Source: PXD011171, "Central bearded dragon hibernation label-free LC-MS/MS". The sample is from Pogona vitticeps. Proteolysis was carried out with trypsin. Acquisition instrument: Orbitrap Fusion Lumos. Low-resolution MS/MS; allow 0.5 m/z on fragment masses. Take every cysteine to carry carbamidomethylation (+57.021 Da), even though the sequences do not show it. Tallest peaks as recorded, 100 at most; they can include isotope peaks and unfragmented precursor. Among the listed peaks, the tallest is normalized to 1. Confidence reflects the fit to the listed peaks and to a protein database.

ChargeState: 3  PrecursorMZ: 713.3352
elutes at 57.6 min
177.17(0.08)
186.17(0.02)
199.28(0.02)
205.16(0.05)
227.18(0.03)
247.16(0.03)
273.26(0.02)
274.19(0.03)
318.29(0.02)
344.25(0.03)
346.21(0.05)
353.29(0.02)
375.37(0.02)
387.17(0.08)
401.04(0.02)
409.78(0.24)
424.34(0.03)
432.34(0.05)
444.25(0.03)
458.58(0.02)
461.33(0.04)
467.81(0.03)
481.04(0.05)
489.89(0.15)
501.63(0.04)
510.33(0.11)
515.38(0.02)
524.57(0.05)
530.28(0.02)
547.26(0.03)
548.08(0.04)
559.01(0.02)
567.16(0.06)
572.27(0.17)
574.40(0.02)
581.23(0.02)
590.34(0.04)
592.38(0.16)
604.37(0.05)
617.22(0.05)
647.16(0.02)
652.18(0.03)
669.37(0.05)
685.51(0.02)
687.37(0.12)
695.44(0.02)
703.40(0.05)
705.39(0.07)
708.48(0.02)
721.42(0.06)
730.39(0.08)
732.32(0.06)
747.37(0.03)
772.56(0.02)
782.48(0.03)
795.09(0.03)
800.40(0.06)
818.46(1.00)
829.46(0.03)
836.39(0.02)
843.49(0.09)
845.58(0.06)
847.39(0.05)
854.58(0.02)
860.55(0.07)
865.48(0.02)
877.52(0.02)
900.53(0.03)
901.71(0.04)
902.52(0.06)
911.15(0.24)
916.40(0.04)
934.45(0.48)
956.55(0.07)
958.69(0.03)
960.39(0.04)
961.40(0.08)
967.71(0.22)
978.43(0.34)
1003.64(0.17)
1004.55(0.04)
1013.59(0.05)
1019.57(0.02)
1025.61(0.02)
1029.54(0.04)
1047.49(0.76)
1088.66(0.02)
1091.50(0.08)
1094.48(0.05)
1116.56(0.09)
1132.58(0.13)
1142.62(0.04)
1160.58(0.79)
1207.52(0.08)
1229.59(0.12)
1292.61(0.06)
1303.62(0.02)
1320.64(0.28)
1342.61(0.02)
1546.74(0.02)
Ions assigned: 247.16 [y2], 375.37 [y3], 432.34 [y4], 592.38 [y5], 721.42 [y6], 818.46 [y7], 409.78 [y7++], 978.43 [y8], 489.89 [y8++], 1091.50 [y9], 860.55 [y14++], 911.15 [y15++], 967.71 [y16++], 205.16 [b2], 318.29 [b3], 934.45 [b8], 467.81 [b8++], 1047.49 [b9], 1160.58 [b10], 1320.64 [b11], 1546.74 [b13], 703.40 [y6-H2O], 800.40 [y7-H2O], 960.39 [y8-H2O], 961.40 [y8-NH3], 687.37 [b6-NH3], 916.40 [b8-H2O], 1029.54 [b9-H2O], 1142.62 [b10-H2O], 177.17 [a2], 1132.58 [a10], 572.27 [b10-NH3++ or b10-H2O++]
Call: GFLTERDDILCPECGKDI
Probability: 99%
Molecular formula: C90H144N24O32S2 | Calculated mass: 2136.9820 Da | Explained intensity: 68% | Backbone bonds with an ion: 12 of 17 | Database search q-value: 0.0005 | Protein: Four and a half LIM domains protein 2 (FHL2, A0A6J0STJ7) | Position in protein: 262-279 | Protein's organism: Pogona vitticeps | Neutral mass: 2136.984 Da | Residues the ladder does not order: G1-F2, E5-D8, D17-I18